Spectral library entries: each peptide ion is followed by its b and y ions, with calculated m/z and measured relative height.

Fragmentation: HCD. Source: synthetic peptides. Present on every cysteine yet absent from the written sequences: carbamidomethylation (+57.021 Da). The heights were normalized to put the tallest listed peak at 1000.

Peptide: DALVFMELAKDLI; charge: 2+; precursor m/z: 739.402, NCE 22
1233.618	1000 "b11"
300.155	584 "b3"
617.313	500 "b11^2+"
399.224	476 "b4"
1079.581	426 "y9"
245.186	245 "y2"
488.308	215 "y4"
132.102	208 "y1"
990.496	108 "b9"
559.345	103 "y5"
677.333	102 "b6"
801.472	101 "y7"
646.370	99 "y11^2+"
1346.702	97 "b12"
806.375	88 "b7"
932.512	86 "y8"
1178.649	85 "y10"
919.459	82 "b8"
673.855	66 "b12^2+"
360.213	53 "y3"

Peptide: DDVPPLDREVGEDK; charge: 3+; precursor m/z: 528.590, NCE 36
627.820	1000 "y11^2+"
579.293	905 "y10^2+"
231.061	383 "b2"
1157.580	314 "y10"
147.113	271 "y1"
262.140	218 "y2"
1060.527	85 "y9"
448.204	72 "y4"
832.416	72 "y7"
947.443	69 "y8"
530.767	51 "y9^2+"
677.354	28 "y12^2+"
547.272	25 "y5"
416.712	23 "y7^2+"
330.130	19 "b3"

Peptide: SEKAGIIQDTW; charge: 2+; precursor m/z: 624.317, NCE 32
205.097	1000 "y1"
586.320	645 "b6"
306.145	550 "y2"
699.404	432 "b7"
942.489	326 "b9"
217.082	292 "b2"
827.462	237 "b8"
416.214	197 "b4"
473.235	169 "b5"
1043.537	122 "b10"
1031.552	109 "y9"
549.230	102 "y4"
345.177	60 "b3"
522.272	49 "b10^2+"
471.748	46 "b9^2+"
421.172	42 "y3"
662.314	41 "y5"
414.235	32 "b8^2+"

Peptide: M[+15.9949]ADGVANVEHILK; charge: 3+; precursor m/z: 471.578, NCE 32
639.382	1000 "y5"
147.113	667 "y1"
510.340	662 "y4"
923.531	544 "y8"
738.451	533 "y6"
219.080	469 "b2"
852.494	449 "y7"
260.197	423 "y2"
462.269	421 "y8^2+"
373.281	333 "y3"
490.197	287 "b5"
391.128	232 "b4"
426.751	203 "y7^2+"
369.729	201 "y6^2+"
255.674	165 "y4^2+"
334.107	159 "b3"
540.314	121 "y10^2+"
561.234	108 "b6"
597.828	99 "y11^2+"
675.277	98 "b7"
520.727	60 "b10^2+"
903.388	54 "b9"
511.803	54 "y9^2+"
320.195	44 "y5^2+"
633.346	30 "y12^2+"
1079.621	26 "y10"
577.269	16 "b11^2+"
774.345	15 "b8"
1040.447	13 "b10"
1022.599	13 "y9"

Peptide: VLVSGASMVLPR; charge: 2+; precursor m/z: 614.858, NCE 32
917.487	1000 "y9"
213.160	933 "b2"
1016.556	608 "y10"
830.455	395 "y8"
702.397	250 "y6"
272.172	162 "y2"
615.365	156 "y5"
385.256	116 "y3"
773.434	108 "y7"
484.324	105 "y4"
312.228	86 "b3"
175.119	50 "y1"
1129.640	28 "y11"
399.260	22 "b4"
745.391	13 "b8"
459.247	11 "y9^2+"
527.319	10 "b6"
508.781	8 "y10^2+"
456.282	6 "b5"
565.324	5 "y11^2+"

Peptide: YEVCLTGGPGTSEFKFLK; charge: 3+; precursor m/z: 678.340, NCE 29
293.113	1000 "b2"
821.419	444 "y15^2+"
870.953	411 "y16^2+"
684.862	401 "y13^2+"
741.404	333 "y14^2+"
634.338	276 "y12^2+"
147.113	201 "y1"
577.316	187 "y10^2+"
392.182	131 "b3"
605.827	106 "y11^2+"
407.265	102 "y3"
1267.668	92 "y12"
898.503	90 "y7"
935.474	86 "y17^2+"
1368.716	82 "y13"
1153.625	81 "y10"
260.197	81 "y2"
1056.572	67 "y9"
1210.647	58 "y11"
500.279	55 "y8^2+"
999.551	53 "y8"
682.429	51 "y5"
552.212	49 "b4"
204.136	45 "y3^2+"
535.360	32 "y4"

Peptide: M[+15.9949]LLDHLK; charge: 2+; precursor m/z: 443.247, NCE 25
625.367	1000 "y5"
512.283	327 "y4"
261.127	233 "b2"
738.451	204 "y6"
147.113	175 "y1"
397.256	171 "y3"
374.211	126 "b3"
260.197	110 "y2"
739.381	60 "b6"
489.238	54 "b4"
626.297	33 "b5"
313.187	23 "y5^2+"
369.729	15 "y6^2+"
313.652	9 "b5^2+"

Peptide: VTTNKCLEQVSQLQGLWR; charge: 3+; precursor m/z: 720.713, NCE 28
987.537	1000 "y8"
659.362	760 "y5"
772.446	614 "y6"
531.304	604 "y4"
900.505	376 "y7"
537.766	324 "b9^2+"
361.198	240 "y2"
1074.525	231 "b9"
946.466	226 "b8"
1086.605	212 "y9"
201.123	193 "b2"
980.507	168 "y16^2+"
587.300	158 "b10^2+"
175.119	134 "y1"
817.424	119 "b7"
1173.593	90 "b10"
473.737	80 "b8^2+"
1214.664	79 "y10"
630.816	72 "b11^2+"
751.388	71 "b13^2+"
704.340	68 "b6"
1031.031	66 "y17^2+"
494.272	59 "y8^2+"
694.846	48 "b12^2+"
544.309	44 "b5"
474.282	41 "y3"
1260.625	33 "b11"
843.928	32 "b15^2+"
929.983	30 "y15^2+"
330.185	30 "y5^2+"
1343.707	29 "y11"
872.962	28 "y14^2+"
450.756	21 "y7^2+"
416.214	20 "b4"
672.357	20 "y11^2+"
1388.684	19 "b12"
386.727	18 "y6^2+"
543.806	15 "y9^2+"
607.836	14 "y10^2+"
409.215	8 "b7^2+"
1456.791	8 "y12"
352.673	8 "b6^2+"

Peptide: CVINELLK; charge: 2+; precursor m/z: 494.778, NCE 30
729.451	1000 "y6"
260.106	282 "b2"
616.366	276 "y5"
147.113	201 "y1"
828.519	102 "y7"
260.197	99 "y2"
502.324	56 "y4"
373.281	44 "y3"
373.190	41 "b3"
616.276	26 "b5"

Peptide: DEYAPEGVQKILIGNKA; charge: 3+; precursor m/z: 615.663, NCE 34
683.906	1000 "y13^2+"
245.077	908 "b2"
408.140	334 "b3"
389.214	287 "y4"
719.425	284 "y14^2+"
218.150	244 "y2"
502.298	168 "y5"
570.859	155 "y11^2+"
800.956	119 "y15^2+"
984.620	88 "y9"
635.380	81 "y12^2+"
728.466	55 "y7"
856.561	54 "y8"
479.177	54 "b4"
1140.710	50 "y11"
332.193	39 "y3"

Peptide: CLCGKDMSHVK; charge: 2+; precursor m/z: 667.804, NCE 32
1061.487	1000 "y9"
147.113	790 "y1"
901.456	658 "y8"
274.122	581 "b2"
545.217	578 "b9^2+"
601.313	551 "y5"
246.181	441 "y2"
1089.427	441 "b9"
434.153	396 "b3"
716.340	334 "y6"
734.296	300 "b6"
594.752	296 "b10^2+"
952.369	290 "b8"
587.789	286 "y10^2+"
844.435	195 "y7"

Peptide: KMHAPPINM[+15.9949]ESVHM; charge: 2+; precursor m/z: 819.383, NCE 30
468.239	1000 "b4"
1170.528	996 "y10"
287.117	706 "y2"
397.202	298 "b3"
585.768	294 "y10^2+"
689.816	163 "y12^2+"
744.858	146 "b13^2+"
1073.475	131 "y9"
1241.565	131 "y11"
775.428	81 "b7"
1351.650	74 "b12"
386.186	63 "y3"
260.143	60 "b2"
473.218	56 "y4"
889.471	48 "b8"
565.292	42 "b5"
863.339	41 "y7"
602.260	33 "y5"

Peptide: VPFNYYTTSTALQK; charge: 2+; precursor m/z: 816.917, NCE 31
1012.531	1000 "y9"
849.468	803 "y8"
767.383	716 "y13^2+"
1289.637	607 "y11"
1175.594	467 "y10"
197.128	449 "b2"
1436.706	374 "y12"
748.420	333 "y7"
275.171	274 "y2"
388.255	261 "y3"
458.240	260 "b4"
621.303	198 "b5"
647.372	191 "y6"
147.113	188 "y1"
459.293	167 "y4"
560.340	159 "y5"
344.197	135 "b3"
784.366	85 "b6"
1245.579	71 "b11"
986.462	26 "b8"
1533.758	26 "y13"
1358.663	20 "b12"
885.414	18 "b7"

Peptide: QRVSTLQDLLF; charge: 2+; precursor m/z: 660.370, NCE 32
928.485	1000 "b8"
464.746	421 "b8^2+"
1041.569	420 "b9"
685.399	225 "b6"
279.170	160 "y2"
166.086	152 "y1"
813.458	93 "b7"
572.315	90 "b5"
407.233	75 "b7^2+"
1154.653	51 "b10"
507.281	45 "y4"
521.288	37 "b9^2+"
285.167	31 "b2"
471.267	26 "b4"
343.203	24 "b6^2+"
384.235	21 "b3"